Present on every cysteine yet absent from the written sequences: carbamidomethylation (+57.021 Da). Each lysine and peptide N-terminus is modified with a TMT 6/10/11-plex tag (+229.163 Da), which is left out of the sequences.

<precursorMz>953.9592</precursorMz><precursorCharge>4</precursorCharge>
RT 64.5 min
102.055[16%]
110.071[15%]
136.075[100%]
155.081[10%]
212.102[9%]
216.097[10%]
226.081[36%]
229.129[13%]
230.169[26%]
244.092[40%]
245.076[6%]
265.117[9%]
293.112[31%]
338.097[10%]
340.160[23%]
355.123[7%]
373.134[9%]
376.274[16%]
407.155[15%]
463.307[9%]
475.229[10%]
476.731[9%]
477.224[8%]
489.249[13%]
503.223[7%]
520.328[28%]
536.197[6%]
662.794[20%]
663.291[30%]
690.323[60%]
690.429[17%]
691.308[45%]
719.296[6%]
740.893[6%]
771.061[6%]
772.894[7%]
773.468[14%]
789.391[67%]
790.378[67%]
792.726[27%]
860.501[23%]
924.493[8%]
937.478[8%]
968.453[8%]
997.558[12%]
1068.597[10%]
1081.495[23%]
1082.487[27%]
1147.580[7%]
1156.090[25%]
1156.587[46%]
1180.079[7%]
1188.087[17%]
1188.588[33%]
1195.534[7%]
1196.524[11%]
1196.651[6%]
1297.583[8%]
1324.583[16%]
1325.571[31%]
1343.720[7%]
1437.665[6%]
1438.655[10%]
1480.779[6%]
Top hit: SGN(+0.98)SDVYENEIPGGQYTNLHFQAHSM(+15.99)GLGSK
How sure: 35%
Runners-up: SGNSDVYENEIPGGQYTN(+0.98)LHFQAHSM(+15.99)GLGSK - 25%; SGNSDVYENEIPGGQYTNLHFQAHSM(+15.99)GLGSK at M+1 - 20%
Observed mass: 3811.808 Da
Annotation (top candidate): 136.075: imm. Y; 790.378: b6+; 1156.587: y20-CH4SO++ isotope; 691.308: b5+; 1188.588: y20++ isotope; 1325.571: b10+; 520.328: y3+; 1082.487: b8+; 230.169: intact tag; 1156.090: y20-CH4SO++; 860.501: y7-CH4SO+; 340.160: internal PGGQ; 690.429: y5+; 1188.087: y20++; 102.055: imm. E; 376.274: y1+; 110.071: imm. H; 407.155: internal YEN; 773.468: y6-CH4SO+; 489.249: b3+; 997.558: y8-CH4SO+; 1196.524: b9+; 1068.597: y9-CH4SO+; 1438.655: b11+; 463.307: y2+; 373.134: internal ENE; 212.102: internal PGG; 924.493: y7+; 772.894: y12++; 1343.720: y11-CH4SO+; 355.123: internal ENE-H2O; 503.223: internal PGGQY; 1196.651: y10-CH4SO+; 740.893: y12-CH4SO++; 536.197: internal YENE; 1480.779: y12-CH4SO+

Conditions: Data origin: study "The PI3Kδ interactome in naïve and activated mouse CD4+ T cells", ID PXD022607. The sample originates from Mus musculus. The sample: material: CD4+ T cell blasts; extract: streptavidin affinity purification; mixed: p110δ-AviTag vs control pull-down, unstimulated vs TCR-stimulated. Protease for the digest: trypsin. MS/MS on Q Exactive Plus, fragmentation by HCD.